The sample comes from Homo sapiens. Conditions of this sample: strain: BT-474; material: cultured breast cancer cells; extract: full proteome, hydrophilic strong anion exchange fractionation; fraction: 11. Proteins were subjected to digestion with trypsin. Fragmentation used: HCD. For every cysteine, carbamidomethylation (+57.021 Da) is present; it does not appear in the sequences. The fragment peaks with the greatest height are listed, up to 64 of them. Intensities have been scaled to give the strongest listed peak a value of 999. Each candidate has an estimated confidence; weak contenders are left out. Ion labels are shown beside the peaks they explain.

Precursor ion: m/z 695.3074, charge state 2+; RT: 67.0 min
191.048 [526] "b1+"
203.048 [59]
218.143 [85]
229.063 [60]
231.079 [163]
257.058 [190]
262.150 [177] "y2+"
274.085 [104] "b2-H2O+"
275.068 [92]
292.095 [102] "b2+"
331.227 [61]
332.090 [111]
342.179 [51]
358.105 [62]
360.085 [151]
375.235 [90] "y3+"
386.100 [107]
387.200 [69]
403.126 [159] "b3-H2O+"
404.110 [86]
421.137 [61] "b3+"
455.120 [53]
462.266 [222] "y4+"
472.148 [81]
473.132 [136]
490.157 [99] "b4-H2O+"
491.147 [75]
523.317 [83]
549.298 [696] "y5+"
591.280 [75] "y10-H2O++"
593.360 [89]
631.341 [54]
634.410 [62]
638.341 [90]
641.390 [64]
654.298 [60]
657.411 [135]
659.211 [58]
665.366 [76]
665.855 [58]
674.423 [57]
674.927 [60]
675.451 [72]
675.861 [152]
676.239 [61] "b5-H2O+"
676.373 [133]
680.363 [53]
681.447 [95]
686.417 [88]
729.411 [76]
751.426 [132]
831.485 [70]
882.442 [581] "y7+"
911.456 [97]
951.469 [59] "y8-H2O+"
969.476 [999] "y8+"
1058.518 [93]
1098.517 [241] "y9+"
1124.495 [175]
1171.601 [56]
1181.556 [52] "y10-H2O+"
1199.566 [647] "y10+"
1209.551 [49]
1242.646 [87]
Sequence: [+43.0058]-M[+15.9949]TESWFSSLSR
Estimated probability: 99%
Modifications: carbamylation on the N-terminus and oxidation on M1
Formula: C59H88N16O21S
Error: -2.0 ppm
Intensity explained: 55%
Bond coverage: 8 of 10
Protein match: 26S proteasome non-ATPase regulatory subunit 5 (PSMD5, Q16401)
Location: 383-393
Protein's organism: Homo sapiens
Measured neutral mass: 1388.600 Da